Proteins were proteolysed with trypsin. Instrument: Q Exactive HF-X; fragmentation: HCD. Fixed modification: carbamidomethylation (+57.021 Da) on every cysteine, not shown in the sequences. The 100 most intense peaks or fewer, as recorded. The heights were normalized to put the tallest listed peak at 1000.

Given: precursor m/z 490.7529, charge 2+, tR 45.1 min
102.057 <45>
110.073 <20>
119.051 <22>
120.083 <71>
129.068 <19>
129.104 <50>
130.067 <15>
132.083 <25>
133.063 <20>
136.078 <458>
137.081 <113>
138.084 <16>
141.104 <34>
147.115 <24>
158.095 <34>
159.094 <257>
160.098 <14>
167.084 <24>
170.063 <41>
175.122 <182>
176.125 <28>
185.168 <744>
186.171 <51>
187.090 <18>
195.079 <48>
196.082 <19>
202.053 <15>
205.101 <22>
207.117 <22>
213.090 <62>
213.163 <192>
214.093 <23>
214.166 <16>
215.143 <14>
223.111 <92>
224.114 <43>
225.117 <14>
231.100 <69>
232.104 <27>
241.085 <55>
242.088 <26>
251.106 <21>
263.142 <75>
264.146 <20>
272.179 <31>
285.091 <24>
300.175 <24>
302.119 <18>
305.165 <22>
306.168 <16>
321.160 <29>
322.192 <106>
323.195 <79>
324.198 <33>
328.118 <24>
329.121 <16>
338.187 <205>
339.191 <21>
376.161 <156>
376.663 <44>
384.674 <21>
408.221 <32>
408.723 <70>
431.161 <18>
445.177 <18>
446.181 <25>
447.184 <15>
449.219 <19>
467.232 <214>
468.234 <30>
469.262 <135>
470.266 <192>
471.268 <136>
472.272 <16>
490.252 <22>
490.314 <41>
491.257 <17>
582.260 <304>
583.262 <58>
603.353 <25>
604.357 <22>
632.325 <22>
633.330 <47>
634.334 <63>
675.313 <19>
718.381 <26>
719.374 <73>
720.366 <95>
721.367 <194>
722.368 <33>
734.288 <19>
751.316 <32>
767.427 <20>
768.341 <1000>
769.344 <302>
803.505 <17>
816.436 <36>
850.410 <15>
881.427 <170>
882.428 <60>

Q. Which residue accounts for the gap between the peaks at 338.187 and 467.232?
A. The gap amounts to 129.045; the matching residue is glutamate (E) at residue mass 129.043.

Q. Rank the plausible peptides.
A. VLWDEYR
Est. probability: 99%

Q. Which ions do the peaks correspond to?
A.
m/z 102.057: E immonium
m/z 136.078: Y immonium
m/z 137.081: Y immonium iso1
m/z 138.084: Y immonium iso2
m/z 158.095: y1-NH3
m/z 159.094: W immonium
m/z 160.098: W immonium iso1
m/z 175.122: y1
m/z 176.125: y1 iso1
m/z 185.168: a2
m/z 186.171: a2 iso1
m/z 213.163: b2
m/z 214.166: b2 iso1
m/z 272.179: int LW-CO
m/z 300.175: int LW
m/z 302.119: int WD
m/z 321.160: y2-NH3
m/z 338.187: y2
m/z 339.191: y2 iso1
m/z 376.161: y5-NH3++
m/z 376.663: y5-NH3++ iso1
m/z 384.674: y5++
m/z 431.161: int WDE
m/z 449.219: y3-H2O
m/z 467.232: y3
m/z 468.234: y3 iso1
m/z 582.260: y4
m/z 583.262: y4 iso1
m/z 751.316: y5-NH3
m/z 768.341: y5
m/z 769.344: y5 iso1
m/z 881.427: y6
m/z 882.428: y6 iso1

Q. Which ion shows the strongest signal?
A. The ion y5 gives the peak at m/z 768.341; it corresponds to the last 5 residues (WDEYR), charge 1+.

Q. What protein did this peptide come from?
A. Nicotinate phosphoribosyltransferase (pncB, A0A2X0S6G6, Brochothrix thermosphacta), residues 447 to 453; number of other genes with the same peptide: 1.

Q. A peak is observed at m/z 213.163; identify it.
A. m/z 213.163 is assigned as b2, that is, the first 2 residues (VL), charge 1+.